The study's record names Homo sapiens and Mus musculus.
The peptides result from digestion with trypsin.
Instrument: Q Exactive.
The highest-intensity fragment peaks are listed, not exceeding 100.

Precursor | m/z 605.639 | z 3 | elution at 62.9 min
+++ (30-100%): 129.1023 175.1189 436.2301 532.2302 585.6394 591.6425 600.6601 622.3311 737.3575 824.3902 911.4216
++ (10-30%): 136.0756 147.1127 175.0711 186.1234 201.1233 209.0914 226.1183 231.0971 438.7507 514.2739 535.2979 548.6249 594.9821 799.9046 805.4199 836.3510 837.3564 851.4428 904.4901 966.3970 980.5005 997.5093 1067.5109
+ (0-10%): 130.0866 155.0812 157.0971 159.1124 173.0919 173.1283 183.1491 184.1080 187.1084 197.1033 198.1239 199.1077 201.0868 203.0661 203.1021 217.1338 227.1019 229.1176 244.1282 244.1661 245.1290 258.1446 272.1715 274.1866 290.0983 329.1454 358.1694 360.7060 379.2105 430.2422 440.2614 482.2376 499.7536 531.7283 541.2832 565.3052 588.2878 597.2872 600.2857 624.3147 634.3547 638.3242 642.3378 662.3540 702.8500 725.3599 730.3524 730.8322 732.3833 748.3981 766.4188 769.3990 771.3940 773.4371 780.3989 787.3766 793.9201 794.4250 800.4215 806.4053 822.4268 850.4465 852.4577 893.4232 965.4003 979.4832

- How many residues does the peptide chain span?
  A total of 17 residues.

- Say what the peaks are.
    136.0756 imm Y
  175.1189 y1
  226.1183 b2-NH3
  244.1282 internal-GVS
  290.0983 internal-SSD
  358.1694 b3
  379.2105 y3
  436.2301 y4
  535.2979 y5
  588.2878 b11-H2O^2
  597.2872 b11^2
  622.3311 y6
  737.3575 y7
  748.3981 b6
  805.4199 b7
  824.3902 y8
  904.4901 b8
  911.4216 y9
  1067.5109 y11

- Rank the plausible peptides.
  NKDKYVGVSSDSVGGFR - confident, 99%

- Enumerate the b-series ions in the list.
  b3, b6, b7, b8 and b11.